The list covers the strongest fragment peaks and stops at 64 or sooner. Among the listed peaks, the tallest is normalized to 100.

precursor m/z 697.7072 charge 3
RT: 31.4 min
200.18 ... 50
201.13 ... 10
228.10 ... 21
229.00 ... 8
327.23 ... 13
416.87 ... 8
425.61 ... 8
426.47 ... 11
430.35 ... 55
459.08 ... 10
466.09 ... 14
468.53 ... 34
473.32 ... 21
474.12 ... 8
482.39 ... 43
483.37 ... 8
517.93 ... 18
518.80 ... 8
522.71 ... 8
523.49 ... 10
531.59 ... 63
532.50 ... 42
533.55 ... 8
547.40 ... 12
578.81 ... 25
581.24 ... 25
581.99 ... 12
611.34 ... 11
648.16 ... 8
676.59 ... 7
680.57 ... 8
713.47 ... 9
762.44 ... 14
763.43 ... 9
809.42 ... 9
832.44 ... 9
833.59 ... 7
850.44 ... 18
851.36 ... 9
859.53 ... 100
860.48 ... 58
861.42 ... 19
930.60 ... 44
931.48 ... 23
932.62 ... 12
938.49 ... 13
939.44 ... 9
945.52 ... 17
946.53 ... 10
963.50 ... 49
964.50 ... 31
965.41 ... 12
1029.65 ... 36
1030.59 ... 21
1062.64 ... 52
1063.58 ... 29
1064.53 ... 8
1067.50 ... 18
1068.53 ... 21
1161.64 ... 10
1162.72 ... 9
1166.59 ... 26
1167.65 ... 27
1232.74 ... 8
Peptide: PVGVHTGDSIVVAPSQTLADK - 0.90
Modified residues: none
Molecular formula: C91H151N25O31
Calculated monoisotopic mass: 2090.1008 Da
Explained intensity: 60%
Organism: Ruminiclostridium cellulolyticum
Peak annotations:
y5	547.40
y7	762.44
y8	859.53
y8++	430.35
y9	930.60
y9++	466.09
y10	1029.65
b9	850.44
b10	963.50
b10++	482.39
b11	1062.64
b11++	531.59
b12	1161.64
b12++	581.24
b13	1232.74
y14-H2O++	713.47
b9-H2O	832.44
b9-H2O++	416.87
b10-H2O	945.52
b11-H2O++	522.71
b10-H2O++ or b5-NH3	473.32
b9 isotope	851.36
y8 isotope	860.48
y9 isotope	931.48
b10-H2O isotope	946.53
b10 isotope	964.50
y10 isotope	1030.59
b11 isotope	1063.58

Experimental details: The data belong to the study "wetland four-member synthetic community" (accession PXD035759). Cell pellets lysed in SDS/DTT buffer at 60 °C, TCA/acetone precipitation, filter-aided sample preparation with Trypsin/LysC digestion; 2D-LC-MS/MS, label-free, on an Orbitrap instrument. Recorded for this sample: organism: Ruminiclostridium cellulolyticum + Desulfovibrio vulgaris + Methanospirillum hungatei + Methanosaeta concilii; strain: H10 + Hildenborough + JF-1 + GP6; material: cells (quad-culture cell pellet); medium: modified VM medium with 10 g/L cellulose. Digestion protease: trypsin. Instrument and fragmentation method: LTQ Orbitrap Elite, HCD. Fragment masses are of low resolution, good to about 0.5 m/z.